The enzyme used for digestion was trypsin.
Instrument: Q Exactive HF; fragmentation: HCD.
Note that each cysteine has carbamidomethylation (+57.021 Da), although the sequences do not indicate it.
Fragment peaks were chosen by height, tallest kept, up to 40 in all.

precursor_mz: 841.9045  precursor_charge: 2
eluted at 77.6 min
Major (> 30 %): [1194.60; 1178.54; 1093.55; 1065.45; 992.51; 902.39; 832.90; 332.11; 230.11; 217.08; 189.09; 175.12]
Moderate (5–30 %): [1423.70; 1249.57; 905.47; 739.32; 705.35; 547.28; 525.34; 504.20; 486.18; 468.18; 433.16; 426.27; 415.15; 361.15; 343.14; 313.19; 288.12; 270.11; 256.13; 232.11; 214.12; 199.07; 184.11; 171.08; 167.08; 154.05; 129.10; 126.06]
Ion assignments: y1 = 175.12; y5 = 547.28; y7 = 705.35; y9 = 905.47; y10 = 992.51; y11 = 1093.55; y12 = 1194.60; y14 = 1423.70; b3 = 361.15; b3-H2O = 343.14; a2 = 232.11; prec-H2O^2 = 832.90
Peptide: QMTQTTSSLSASLGDR, almost certain, 99%
PTMs: none
Error: +0.2 ppm
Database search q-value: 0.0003
Specificity: one end was not made by the enzyme
Residues the ladder does not order: Q1-M2, S8-L9, S10-A11, S12-D15